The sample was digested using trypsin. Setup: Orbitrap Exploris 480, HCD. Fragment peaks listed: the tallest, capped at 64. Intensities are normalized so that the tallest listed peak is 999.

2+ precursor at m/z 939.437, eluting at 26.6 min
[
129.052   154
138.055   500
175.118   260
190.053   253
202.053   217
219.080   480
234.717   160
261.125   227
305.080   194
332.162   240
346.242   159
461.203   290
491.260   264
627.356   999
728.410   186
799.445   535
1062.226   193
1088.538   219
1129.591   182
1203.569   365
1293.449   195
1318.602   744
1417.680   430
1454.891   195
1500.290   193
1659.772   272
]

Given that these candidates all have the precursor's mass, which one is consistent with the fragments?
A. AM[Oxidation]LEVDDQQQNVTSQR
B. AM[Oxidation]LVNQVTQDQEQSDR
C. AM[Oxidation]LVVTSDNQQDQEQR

A.

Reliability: 0.99
Fragment annotation: 175.12 is y1; 219.08 is b2; 261.13 is int M[Oxidation]L; 332.16 is b3; 461.20 is b4; 491.26 is y4; 1088.54 is y9; 1203.57 is y10; 1318.60 is y11; 1417.68 is y12; 1659.77 is y14